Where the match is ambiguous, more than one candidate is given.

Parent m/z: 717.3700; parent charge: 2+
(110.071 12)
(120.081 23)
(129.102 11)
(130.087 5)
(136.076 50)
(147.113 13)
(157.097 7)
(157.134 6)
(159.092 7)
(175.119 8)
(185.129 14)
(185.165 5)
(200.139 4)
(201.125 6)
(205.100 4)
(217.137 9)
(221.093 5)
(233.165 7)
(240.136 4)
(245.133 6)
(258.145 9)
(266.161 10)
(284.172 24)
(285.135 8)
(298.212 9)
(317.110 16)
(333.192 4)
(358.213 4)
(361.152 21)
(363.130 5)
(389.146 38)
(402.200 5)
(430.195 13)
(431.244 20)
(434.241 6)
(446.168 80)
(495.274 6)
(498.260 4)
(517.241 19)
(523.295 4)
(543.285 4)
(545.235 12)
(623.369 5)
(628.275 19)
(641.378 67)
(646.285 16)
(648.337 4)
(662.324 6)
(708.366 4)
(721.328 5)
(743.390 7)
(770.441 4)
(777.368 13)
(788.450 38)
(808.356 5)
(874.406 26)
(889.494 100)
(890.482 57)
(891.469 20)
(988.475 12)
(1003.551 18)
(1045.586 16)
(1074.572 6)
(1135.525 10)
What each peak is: y1 +K 147.113; y2 +H 284.172; y3 +F 431.244; y5 +PI 641.378; y6 +F 788.450; y7 +T 889.494; y9 +GV 1045.586; y9^2 523.295; b3 +(pyro)-QNY 389.146; b4 +G 446.168; b5 +V 545.235; b6 +T 646.285; y1-H2O 129.102; y1-NH3 130.087; y2-H2O 266.161; b6-H2O 628.275; a3 361.152; a5 517.241; p-H2O^2 708.366; GV internal 157.097; VT internal 201.125; YG internal 221.093; GVT-H2O internal 240.136; GVT internal 258.145; FH internal 285.135; FPI internal 358.213; PIFH internal 495.274; imm(H) 110.071; imm(F) 120.081; imm(Y) 136.076
Possible peptides:
1. (pyro)-QNYGVTFPIFHK [0.90]
Modified residues: cyclisation to pyroglutamate on the N-terminus; Molecular formula: C70H96N16O17; Calculated monoisotopic mass: 1432.7139 Da; Precursor mass error: +8.0 ppm; Bonds covered: 8 of 11; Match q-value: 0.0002; Protein match: Probable glutathione peroxidase 8 (Gpx8, Q9D7B7); Taxon: Mus musculus; Observed mass: 1432.725 Da; Residues the ladder does not order: Q1-Y3, P8-I9
Looks chimeric with: LALFNPDVSWDR (2+, m/z 716.87): y1 175.119; b2 185.129; b3 298.212; y5 662.324; y7 874.406; y9 1135.525

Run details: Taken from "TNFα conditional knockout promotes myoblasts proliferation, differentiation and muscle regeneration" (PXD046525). The sample material stems from Mus musculus. Proteolytic enzyme: trypsin. Spectra were recorded on Orbitrap Exploris 480 using HCD fragmentation.